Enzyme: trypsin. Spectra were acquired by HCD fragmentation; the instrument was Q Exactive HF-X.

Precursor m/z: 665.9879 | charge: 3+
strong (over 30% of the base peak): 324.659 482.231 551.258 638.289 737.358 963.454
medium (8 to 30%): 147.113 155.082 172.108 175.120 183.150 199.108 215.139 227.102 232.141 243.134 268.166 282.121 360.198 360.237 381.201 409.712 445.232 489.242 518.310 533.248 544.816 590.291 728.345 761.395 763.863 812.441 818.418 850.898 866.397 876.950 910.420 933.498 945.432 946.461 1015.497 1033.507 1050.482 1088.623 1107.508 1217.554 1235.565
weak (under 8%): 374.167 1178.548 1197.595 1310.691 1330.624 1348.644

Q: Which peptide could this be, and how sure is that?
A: HGSPTAPIGAGSPEFTEQGR (very high, 99%)

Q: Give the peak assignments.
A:
y1	175.12
int. PT	199.11
int. PE	227.10
y2	232.14
int. PIG	268.17
b3	282.12
b7^2	324.66
y3	360.20
b8^2	381.20
b9^2	409.71
b10^2	445.23
y8^2	482.23
y4	489.24
b6-H2O	533.25
b6	551.26
y5	590.29
y6	737.36
b8	761.40
b9	818.42
y7	866.40
y8	963.45
b12-H2O	1015.50
b12	1033.51
y9	1050.48
y10	1107.51
y11	1178.55
y12-H2O	1217.55
y12	1235.57
y13	1348.64

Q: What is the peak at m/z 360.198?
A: The annotation at m/z 360.198 is y3, which stands for the last 3 residues (QGR), charge 1+.

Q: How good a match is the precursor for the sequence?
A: A theoretical m/z of 665.9888 puts the error at -1.4 ppm.

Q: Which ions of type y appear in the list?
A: y1, y2, y3, y4, y5, y6, y7, y8, y9, y10, y11, y12 and y13.